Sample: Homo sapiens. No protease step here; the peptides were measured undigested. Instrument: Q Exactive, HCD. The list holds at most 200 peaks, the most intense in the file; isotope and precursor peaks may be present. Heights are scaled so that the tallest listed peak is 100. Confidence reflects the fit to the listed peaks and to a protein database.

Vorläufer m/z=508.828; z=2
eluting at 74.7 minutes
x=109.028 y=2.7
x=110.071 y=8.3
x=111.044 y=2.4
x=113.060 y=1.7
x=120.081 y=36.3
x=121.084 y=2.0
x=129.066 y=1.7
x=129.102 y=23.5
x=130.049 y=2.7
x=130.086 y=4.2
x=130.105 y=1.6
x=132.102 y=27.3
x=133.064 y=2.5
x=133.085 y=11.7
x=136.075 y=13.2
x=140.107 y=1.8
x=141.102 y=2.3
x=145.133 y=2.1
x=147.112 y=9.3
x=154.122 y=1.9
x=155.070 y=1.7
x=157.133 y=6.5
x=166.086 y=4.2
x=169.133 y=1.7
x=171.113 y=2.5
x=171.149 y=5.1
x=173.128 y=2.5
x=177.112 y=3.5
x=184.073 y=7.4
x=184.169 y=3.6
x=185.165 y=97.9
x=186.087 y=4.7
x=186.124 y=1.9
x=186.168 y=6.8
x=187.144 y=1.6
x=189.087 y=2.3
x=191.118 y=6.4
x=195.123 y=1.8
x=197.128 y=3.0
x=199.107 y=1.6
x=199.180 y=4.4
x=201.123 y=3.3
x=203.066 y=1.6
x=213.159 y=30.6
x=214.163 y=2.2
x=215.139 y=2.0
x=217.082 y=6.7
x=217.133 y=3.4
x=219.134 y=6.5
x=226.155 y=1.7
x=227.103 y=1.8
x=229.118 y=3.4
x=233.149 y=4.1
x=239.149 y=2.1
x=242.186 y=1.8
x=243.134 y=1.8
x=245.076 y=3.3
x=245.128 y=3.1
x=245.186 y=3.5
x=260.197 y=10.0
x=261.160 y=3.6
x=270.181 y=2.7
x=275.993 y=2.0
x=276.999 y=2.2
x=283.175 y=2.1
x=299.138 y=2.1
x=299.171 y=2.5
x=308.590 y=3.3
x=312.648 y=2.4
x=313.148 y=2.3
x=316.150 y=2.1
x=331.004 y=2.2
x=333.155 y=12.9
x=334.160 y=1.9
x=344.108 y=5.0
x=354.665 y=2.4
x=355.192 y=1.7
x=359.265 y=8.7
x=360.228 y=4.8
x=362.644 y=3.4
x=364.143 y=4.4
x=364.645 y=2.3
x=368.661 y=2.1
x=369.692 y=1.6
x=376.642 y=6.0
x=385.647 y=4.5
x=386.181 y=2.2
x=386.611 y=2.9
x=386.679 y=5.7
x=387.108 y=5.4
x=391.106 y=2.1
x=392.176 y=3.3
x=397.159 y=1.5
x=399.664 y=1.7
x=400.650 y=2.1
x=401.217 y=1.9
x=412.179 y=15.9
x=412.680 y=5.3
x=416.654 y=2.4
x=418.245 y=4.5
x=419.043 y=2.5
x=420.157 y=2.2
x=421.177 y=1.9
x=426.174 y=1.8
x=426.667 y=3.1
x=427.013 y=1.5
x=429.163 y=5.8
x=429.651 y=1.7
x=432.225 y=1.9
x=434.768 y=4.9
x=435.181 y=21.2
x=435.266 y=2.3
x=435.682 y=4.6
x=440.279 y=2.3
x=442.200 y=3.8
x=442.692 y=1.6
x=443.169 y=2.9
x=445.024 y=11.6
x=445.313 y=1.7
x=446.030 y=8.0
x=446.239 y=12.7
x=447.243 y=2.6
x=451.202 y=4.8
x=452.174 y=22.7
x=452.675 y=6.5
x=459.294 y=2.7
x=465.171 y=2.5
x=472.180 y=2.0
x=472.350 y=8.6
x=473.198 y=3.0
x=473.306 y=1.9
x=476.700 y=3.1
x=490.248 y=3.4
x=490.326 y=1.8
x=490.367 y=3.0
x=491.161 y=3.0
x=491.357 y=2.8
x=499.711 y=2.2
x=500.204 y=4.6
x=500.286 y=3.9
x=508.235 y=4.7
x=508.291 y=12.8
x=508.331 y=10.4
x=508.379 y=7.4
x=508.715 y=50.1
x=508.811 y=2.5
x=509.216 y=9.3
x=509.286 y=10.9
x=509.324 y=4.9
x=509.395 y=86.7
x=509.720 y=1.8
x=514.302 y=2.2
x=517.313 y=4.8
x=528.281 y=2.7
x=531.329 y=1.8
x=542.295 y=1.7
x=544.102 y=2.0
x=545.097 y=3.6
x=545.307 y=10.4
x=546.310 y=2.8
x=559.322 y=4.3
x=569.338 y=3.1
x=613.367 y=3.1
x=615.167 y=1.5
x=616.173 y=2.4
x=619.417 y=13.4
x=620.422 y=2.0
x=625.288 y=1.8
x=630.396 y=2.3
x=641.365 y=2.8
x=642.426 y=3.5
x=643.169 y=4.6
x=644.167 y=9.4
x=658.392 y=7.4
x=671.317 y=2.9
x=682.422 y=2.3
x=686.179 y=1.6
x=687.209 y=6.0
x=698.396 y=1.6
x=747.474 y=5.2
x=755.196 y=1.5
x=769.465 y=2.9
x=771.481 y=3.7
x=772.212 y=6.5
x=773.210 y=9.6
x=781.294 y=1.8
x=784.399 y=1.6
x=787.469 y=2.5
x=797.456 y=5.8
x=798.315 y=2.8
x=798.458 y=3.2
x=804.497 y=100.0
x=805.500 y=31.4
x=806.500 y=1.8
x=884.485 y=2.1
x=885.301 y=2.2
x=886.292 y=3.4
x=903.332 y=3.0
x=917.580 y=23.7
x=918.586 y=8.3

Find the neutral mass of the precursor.
In daltons, 1015.641, from (m/z − 1.00728) × 2.

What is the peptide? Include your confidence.
VLGQFLVLK - 99%

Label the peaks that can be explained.
Imm-F at 120.081; Imm-F M+1 at 121.084; y1-18 at 129.102; y1-17 at 130.086; y1-18 M+1 at 130.105; y1 at 147.112; LG internal at 171.113; a2 at 185.165; GQ internal at 186.087; a2 M+1 at 186.168; b2 at 213.159; b2 M+1 at 214.163; a3 at 242.186; y2 at 260.197; FL internal at 261.160; b3 at 270.181; LGQ internal at 299.171; GQF internal at 333.155; GQF internal M+1 at 334.160; y3 at 359.265; FLV internal at 360.228; LGQF internal at 446.239; LGQF internal M+1 at 447.243; y8^2 at 459.294; y4 at 472.350; a5 at 517.313; b5-17 at 528.281; b5 at 545.307; b5 M+1 at 546.310; y5 at 619.417; y5 M+1 at 620.422; a6 at 630.396; b6-17 at 641.365; b6 at 658.392; y6 at 747.474; y7-17 at 787.469; y7 at 804.497; y7 M+1 at 805.500; y7 M+2 at 806.500; y8 at 917.580; y8 M+1 at 918.586

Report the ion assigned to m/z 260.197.
m/z 260.197 represents y2, namely the last 2 residues (LK), charge 1+.